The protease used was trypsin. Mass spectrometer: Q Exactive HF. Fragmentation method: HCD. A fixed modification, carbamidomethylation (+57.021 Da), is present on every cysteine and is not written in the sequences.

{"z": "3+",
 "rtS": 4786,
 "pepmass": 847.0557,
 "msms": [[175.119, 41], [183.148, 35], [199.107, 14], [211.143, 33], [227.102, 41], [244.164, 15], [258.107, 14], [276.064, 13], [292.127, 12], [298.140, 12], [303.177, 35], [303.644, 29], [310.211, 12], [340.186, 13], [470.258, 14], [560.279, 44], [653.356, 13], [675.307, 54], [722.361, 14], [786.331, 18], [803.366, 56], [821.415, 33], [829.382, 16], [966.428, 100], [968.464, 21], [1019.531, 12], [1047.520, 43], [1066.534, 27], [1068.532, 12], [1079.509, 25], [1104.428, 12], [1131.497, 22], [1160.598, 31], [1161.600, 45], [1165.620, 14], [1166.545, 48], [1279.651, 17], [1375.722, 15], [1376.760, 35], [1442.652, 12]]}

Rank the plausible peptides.
GVDCLSSHFQELSIYQDQEQR
Conf.: 99%
Other contenders: none

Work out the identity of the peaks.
{"175.12": "y1", "258.11": "internal QE", "276.06": "internal DC", "292.13": "internal YQ", "303.18": "y2", "560.28": "y4", "675.31": "y5", "786.33": "y6-17", "803.37": "y6", "966.43": "y7", "1079.51": "y8", "1131.50": "b10", "1166.55": "y9"}

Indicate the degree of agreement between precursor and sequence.
Against the calculated m/z of 847.0554, the error is +0.3 ppm.

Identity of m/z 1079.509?
m/z: 1079.509 | Ion: y8 | Description: the last 8 residues (IYQDQEQR), charge 1+

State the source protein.
Double-stranded RNA-specific adenosine deaminase (ADAR, P55265, Homo sapiens), residues 122 to 142.

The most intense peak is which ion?
Identity of m/z 966.428: y7 - the last 7 residues (YQDQEQR), charge 1+.